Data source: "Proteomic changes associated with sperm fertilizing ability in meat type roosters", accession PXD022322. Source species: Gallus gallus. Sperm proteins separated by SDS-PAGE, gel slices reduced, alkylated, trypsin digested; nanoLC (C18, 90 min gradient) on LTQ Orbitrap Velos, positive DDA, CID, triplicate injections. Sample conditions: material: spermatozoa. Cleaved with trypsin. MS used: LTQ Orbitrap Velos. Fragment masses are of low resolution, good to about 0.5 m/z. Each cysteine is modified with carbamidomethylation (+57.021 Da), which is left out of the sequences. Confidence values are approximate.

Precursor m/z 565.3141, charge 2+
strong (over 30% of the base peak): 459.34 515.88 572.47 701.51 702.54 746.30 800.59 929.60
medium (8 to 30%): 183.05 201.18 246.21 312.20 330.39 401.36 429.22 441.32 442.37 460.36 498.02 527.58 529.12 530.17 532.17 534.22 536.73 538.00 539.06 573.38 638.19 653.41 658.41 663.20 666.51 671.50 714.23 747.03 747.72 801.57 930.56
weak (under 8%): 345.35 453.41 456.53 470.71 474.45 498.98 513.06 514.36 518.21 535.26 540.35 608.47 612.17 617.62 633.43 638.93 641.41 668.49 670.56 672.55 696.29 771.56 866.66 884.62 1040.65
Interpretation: VTEVEINVAR, probability 99%
Modifications: none; Formula: C48H84N14O17; Monoisotopic mass: 1128.6139 Da; Precursor error: -0.2 ppm; Intensity explained: 61%; Organism: Gallus gallus; Residues the ladder does not order: A9-R10
Interpreted peaks: y2 = 246.21 | y3 = 345.35 | y4 = 459.34 | y5 = 572.47 | y6 = 701.51 | y7 = 800.59 | y8 = 929.60 | y9²⁺ = 515.88 | b2 = 201.18 | b3 = 330.39 | b4 = 429.22 | b6 = 671.50 | b8 = 884.62 | y4-H2O = 441.32 | y4-NH3 = 442.37 | b3-H2O = 312.20 | b5-H2O = 540.35 | b6-H2O = 653.41 | b8-H2O = 866.66 | a4 = 401.36 | y4 iso1 = 460.36 | y5 iso1 = 573.38 | b6 iso1 = 672.55 | y6 iso1 = 702.54 | y7 iso1 = 801.57 | y8 iso1 = 930.56